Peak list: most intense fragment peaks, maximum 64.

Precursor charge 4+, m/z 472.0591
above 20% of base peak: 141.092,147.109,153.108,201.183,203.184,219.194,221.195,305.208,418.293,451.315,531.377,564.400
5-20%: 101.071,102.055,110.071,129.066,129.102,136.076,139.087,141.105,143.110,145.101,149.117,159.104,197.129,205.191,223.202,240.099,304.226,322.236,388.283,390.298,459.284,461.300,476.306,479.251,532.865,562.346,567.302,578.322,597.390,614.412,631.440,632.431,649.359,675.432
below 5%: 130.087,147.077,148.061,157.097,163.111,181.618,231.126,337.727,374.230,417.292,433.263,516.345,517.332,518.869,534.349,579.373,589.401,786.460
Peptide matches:
1) (itraq8)-LLTK(itraq8)EQLK(itraq8)	very high, 99%
Chemical formula: C65[13C]21H153N20[15N]3O22
Theoretical neutral mass: 1884.2176 Da
Intensity explained: 37%
Backbone bonds with an ion: 7 of 7
Precursor neutral mass: 1884.207 Da
Interpreted peaks: 101.071: immonium Q, 102.055: immonium E, 305.208: cleaved tag, 390.298: a1, 418.293: b1, 451.315: y1, 531.377: b2, 532.865: b4++, 564.400: y2, 597.390: b5++, 614.412: b3-H2O, 632.431: b3, 675.432: y3-NH3

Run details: The analysed material came from Capra hircus. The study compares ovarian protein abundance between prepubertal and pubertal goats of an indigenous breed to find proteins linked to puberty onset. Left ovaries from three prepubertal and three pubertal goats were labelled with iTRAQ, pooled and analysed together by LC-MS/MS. Sample conditions: strain: Anhui white goat; material: ovary; itraq mix: prepubertal and pubertal ovaries. Protein digestion was performed with trypsin. Data acquired on Q Exactive HF.